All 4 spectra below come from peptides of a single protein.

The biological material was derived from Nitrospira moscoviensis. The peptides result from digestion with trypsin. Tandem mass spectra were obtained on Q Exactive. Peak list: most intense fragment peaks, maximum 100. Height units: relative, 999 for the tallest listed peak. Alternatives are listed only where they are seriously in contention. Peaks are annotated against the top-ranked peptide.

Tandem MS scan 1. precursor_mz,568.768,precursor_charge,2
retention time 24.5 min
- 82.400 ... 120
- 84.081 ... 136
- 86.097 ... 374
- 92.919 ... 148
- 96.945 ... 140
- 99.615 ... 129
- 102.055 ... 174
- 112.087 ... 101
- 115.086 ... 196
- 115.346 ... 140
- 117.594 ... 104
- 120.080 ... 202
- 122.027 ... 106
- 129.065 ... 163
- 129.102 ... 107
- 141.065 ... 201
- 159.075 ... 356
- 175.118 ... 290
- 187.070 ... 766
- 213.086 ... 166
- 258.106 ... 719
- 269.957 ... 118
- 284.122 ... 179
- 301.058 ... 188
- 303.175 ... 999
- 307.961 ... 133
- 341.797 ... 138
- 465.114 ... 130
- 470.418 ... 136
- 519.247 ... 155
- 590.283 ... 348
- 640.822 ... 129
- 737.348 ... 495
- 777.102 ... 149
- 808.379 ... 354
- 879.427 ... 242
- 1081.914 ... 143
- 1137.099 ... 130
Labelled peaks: 102.055 -> immonium E | 112.087 -> immonium R-17 | 120.080 -> immonium F | 159.075 -> a2 | 175.118 -> y1 | 187.070 -> b2 | 258.106 -> b3 | 303.175 -> y2 | 519.247 -> y4 | 590.283 -> y5 | 737.348 -> y6 | 879.427 -> y8
Best candidate: GEAAAFATDQR - 99%

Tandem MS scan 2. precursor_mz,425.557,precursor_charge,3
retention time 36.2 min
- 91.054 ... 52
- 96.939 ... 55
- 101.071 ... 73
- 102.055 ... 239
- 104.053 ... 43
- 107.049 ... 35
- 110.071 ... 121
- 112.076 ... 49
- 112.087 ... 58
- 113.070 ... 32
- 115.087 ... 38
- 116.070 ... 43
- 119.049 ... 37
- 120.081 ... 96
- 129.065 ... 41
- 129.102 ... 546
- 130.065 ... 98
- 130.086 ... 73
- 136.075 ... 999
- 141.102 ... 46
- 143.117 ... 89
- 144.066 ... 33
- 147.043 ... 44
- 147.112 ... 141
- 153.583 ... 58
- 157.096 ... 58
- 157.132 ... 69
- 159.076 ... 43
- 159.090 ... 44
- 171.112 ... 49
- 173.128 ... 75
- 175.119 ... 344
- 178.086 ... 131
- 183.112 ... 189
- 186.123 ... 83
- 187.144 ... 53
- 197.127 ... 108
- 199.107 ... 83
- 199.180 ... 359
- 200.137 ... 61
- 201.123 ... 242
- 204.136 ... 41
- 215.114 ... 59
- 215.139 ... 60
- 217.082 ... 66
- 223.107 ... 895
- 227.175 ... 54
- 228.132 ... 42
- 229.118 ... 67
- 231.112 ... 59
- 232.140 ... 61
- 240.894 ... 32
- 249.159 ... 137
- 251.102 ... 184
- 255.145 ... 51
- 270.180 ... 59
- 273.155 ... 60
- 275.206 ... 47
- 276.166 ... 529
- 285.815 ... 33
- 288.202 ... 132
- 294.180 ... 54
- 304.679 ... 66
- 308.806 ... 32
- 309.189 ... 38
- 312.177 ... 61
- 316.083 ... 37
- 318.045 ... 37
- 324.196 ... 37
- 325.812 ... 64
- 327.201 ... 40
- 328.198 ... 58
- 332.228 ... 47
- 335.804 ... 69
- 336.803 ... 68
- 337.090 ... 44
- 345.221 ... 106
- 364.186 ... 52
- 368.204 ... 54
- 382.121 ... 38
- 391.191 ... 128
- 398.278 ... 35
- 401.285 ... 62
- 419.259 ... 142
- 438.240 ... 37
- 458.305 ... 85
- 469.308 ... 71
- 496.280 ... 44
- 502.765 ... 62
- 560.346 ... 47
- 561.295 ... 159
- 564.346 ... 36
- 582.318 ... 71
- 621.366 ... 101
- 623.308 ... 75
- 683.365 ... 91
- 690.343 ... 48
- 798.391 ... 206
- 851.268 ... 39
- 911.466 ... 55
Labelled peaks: 129.102 -> y1-18 | 130.086 -> y1-17 | 136.075 -> immonium Y | 147.112 -> y1 | 223.107 -> a2 | 251.102 -> b2 | 255.145 -> int SGK-18 | 273.155 -> int SGK | 275.206 -> y2 | 332.228 -> y3 | 364.186 -> b3 | 391.191 -> y7-17(2+) | 419.259 -> y4 | 582.318 -> y5 | 683.365 -> y6 | 798.391 -> y7 | 911.466 -> y8
Best candidate: SYLLDTYSGKK - 99%

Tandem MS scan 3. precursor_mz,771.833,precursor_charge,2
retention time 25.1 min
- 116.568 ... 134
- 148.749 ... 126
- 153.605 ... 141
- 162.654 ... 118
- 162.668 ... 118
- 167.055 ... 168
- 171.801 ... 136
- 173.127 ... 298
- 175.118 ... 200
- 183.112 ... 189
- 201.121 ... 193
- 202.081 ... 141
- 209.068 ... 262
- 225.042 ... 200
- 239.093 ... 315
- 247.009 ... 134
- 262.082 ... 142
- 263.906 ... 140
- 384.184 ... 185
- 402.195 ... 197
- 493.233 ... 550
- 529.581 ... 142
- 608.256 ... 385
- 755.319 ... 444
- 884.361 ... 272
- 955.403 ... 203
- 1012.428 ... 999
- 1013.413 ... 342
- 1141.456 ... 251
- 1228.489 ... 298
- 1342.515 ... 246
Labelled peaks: 173.127 -> a2 | 175.118 -> y1 | 183.112 -> b2-18 | 201.121 -> b2 | 202.081 -> int NS | 384.184 -> b4-18 | 402.195 -> b4 | 493.233 -> y5 | 608.256 -> y6 | 755.319 -> y7 | 884.361 -> y8 | 955.403 -> y9 | 1012.428 -> y10 | 1141.456 -> y11 | 1228.489 -> y12 | 1342.515 -> y13
Best candidate: VTNSEGAEFDSSSGR - 99%

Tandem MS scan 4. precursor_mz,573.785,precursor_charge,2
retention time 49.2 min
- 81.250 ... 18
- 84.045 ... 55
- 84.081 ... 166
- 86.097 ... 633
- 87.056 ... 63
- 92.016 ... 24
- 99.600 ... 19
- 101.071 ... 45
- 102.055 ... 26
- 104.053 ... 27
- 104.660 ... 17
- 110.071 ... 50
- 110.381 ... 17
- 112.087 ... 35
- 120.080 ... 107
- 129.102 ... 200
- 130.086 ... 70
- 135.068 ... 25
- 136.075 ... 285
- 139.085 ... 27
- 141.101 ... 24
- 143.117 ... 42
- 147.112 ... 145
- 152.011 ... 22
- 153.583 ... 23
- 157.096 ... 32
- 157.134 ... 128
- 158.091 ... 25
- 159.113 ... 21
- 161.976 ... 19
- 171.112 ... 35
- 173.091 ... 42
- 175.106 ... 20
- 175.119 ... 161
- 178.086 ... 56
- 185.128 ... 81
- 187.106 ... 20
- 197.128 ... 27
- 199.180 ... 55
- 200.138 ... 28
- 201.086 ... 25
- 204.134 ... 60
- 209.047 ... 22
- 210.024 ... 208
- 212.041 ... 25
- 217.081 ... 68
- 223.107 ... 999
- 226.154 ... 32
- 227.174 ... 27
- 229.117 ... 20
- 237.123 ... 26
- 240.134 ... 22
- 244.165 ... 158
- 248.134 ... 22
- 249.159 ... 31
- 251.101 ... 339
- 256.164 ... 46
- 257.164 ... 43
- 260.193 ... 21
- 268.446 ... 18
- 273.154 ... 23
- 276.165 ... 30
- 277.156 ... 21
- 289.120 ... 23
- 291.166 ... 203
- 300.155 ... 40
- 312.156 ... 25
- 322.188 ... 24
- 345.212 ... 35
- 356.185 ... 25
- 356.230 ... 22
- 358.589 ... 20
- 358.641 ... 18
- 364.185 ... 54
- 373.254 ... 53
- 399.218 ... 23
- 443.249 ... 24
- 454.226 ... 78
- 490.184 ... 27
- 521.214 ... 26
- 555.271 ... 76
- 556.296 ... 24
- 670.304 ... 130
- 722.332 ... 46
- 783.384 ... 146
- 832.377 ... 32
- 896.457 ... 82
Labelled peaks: 84.081 -> immonium K-17 | 86.097 -> immonium L/I | 129.102 -> y1-18 | 130.086 -> y1-17 | 136.075 -> immonium Y | 147.112 -> y1 | 187.106 -> y2-17 | 199.180 -> int LL-28 | 204.134 -> y2 | 217.081 -> int DT | 223.107 -> a2 | 227.174 -> int LL | 229.117 -> int LD | 249.159 -> int YL-28 | 251.101 -> b2 | 273.154 -> y3-18 | 277.156 -> int YL | 291.166 -> y3 | 364.185 -> b3 | 443.249 -> int LLDT | 454.226 -> y4 | 555.271 -> y5 | 670.304 -> y6 | 783.384 -> y7 | 896.457 -> y8
Best candidate: SYLLDTYSGK - 99%

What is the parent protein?
Peptidase U62 (pmbA, A0A0K2GA68).

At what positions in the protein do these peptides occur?
GEAAAFATDQR (144-154), VTNSEGAEFDSSSGR (155-169), SYLLDTYSGK (328-337), SYLLDTYSGKK (328-338).

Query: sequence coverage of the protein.
37 out of 461 residues (8%).